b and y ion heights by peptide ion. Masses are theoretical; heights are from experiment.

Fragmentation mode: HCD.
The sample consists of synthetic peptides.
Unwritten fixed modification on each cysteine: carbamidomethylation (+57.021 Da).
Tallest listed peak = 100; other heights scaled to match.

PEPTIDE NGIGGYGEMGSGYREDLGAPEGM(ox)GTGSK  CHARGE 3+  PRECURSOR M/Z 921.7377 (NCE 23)
(172.072,32)(b2) (285.156,46)(b3) (291.166,2)(y3) (342.177,6)(b4) (392.214,2)(y4) (399.199,2)(b5)
(440.197,11)(y9++) (449.235,2)(y5) (562.262,3)(b6) (653.292,4)(y7) (748.326,2)(b8) (760.854,2)(y15++)
(822.341,3)(b16++) (842.386,2)(y16++) (870.896,5)(y17++) (878.883,3)(b17++) (879.388,28)(y9) (914.413,7)(y18++)
(942.913,27)(b19++) (942.923,27)(y19++) (950.425,3)(y10) (1007.446,6)(y11) (1008.443,20)(y20++) (1072.965,4)(y21++)
(1101.476,31)(y22++) (1120.530,4)(y12) (1183.007,11)(y23++) (1211.518,19)(y24++) (1240.029,100)(y25++) (1296.571,3)(y26++)

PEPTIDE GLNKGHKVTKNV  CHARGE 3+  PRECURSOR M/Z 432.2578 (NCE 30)
(118.086,12)(y1) (171.113,40)(b2) (232.129,26)(y2) (304.169,7)(b6++) (344.721,23)(y6++) (360.224,12)(y3)
(368.217,46)(b7++) (413.251,19)(b4) (417.751,16)(b8++) (441.761,12)(y8++) (461.272,30)(y4) (505.809,19)(y9++)
(532.322,40)(b10++) (560.340,32)(y5) (562.830,100)(y10++) (589.344,21)(b11++) (607.331,19)(b6) (688.435,12)(y6)
(882.516,16)(y8)

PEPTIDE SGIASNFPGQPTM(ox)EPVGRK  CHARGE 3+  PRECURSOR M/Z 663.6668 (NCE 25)
(145.061,2)(b2) (147.113,1)(y1) (258.145,41)(b3) (278.682,1)(y5++) (329.182,16)(b4) (360.235,2)(y3)
(416.214,4)(b5) (515.771,11)(y9++) (530.257,3)(b6) (556.357,6)(y5) (608.311,5)(y11++) (656.838,100)(y12++)
(677.325,7)(b7) (685.399,2)(y6) (730.372,32)(y13++) (787.393,29)(y14++) (830.909,76)(y15++) (831.400,64)(b9)
(866.428,93)(y16++) (922.970,2)(y17++) (959.458,2)(b10) (1030.535,11)(y9) (1215.615,2)(y11) (1312.668,4)(y12)